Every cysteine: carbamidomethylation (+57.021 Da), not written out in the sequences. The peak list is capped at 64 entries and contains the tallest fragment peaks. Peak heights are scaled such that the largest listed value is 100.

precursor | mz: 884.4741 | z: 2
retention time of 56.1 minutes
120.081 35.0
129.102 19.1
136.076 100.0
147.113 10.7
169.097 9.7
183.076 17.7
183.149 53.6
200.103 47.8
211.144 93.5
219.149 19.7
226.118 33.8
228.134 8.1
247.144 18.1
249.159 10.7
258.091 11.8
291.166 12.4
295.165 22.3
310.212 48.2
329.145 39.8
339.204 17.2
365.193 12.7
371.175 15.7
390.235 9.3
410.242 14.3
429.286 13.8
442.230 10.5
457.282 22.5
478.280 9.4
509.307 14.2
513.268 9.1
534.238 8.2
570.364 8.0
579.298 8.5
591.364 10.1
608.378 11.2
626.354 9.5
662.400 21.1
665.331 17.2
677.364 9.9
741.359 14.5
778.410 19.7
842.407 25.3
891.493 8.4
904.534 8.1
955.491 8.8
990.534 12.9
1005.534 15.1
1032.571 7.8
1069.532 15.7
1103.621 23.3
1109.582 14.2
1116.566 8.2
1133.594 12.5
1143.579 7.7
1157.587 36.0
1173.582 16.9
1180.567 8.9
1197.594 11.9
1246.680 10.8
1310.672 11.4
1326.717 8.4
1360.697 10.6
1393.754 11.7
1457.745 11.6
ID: AQEIALINHLPCIYL
Reliability: 0.99
Modifications: only the fixed ones; Formula: C81H130N20O22S; Monoisotopic mass: 1766.9389 Da; Error: -3.0 ppm; Source protein: Propionyl CoA carboxylase beta subunit (lpg1827, Q5ZUH1); Location: 128-142; Neutral mass: 1766.934 Da; Cleavage: one end was not made by the enzyme; Order not fixed by the main ion series: A1-Q2, I7-H9, P11-C12, Y14-L15
Identified fragments: [(136.076, "immonium Y"), (183.076, "b2-NH3"), (200.103, "b2"), (295.165, "y2"), (329.145, "b3"), (365.193, "int(INH)"), (371.175, "int(LPC)"), (390.235, "y3-H2O"), (442.230, "b4"), (478.280, "int(LINH)"), (513.268, "b5"), (534.238, "int(PCIY)"), (626.354, "b6"), (665.331, "y5"), (778.410, "y6"), (990.534, "b9"), (1103.621, "b10"), (1326.717, "y11"), (1360.697, "b12")]

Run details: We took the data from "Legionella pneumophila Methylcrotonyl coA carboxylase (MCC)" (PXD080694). The study covers Legionella pneumophila subsp. pneumophila and Legionella pneumophila subsp. pneumophila str. Philadelphia 1. Recorded for this sample: strain: Philadelphia 1 (ATCC 33152); extract: StrepXT affinity purification, SDS-PAGE gel band. Proteins were cut into peptides with trypsin. The instrument was Orbitrap Exploris 240.